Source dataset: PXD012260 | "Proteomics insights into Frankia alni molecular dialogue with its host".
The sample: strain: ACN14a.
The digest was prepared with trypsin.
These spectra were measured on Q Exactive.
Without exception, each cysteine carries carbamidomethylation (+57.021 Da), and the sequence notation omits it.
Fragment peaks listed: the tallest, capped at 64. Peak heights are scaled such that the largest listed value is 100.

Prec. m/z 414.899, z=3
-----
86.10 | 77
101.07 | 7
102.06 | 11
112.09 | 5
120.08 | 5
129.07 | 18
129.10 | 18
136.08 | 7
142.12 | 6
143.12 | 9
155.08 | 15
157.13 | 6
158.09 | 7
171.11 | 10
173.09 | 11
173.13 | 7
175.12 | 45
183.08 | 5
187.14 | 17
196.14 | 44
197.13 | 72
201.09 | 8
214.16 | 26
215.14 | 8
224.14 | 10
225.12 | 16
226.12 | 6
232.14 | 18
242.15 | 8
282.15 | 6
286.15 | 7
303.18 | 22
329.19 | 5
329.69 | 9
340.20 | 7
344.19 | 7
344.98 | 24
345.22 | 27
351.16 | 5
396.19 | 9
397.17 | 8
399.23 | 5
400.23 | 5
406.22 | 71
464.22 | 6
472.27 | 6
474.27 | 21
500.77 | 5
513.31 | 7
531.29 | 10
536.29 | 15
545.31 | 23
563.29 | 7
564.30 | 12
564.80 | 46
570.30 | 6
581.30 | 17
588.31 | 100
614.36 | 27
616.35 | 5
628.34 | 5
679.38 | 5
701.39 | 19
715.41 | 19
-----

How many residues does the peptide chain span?
12 amino acid residues.

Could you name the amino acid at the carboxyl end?
R = arginine.

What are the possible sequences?
EAVNKGVAELGR
P(correct): 99%

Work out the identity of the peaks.
imm(L/I) (86.10); a1 (102.06); imm(R-NH3) (112.09); y1-NH3 (158.09); a2 (173.09); y1 (175.12); b2-H2O (183.08); b2 (201.09); y2 (232.14); b3-H2O (282.15); y3 (345.22); b4-H2O (396.19); b4-NH3 (397.17); y9^2 (472.27); y4 (474.27); y5 (545.31); b6-H2O (581.30); y7 (701.39)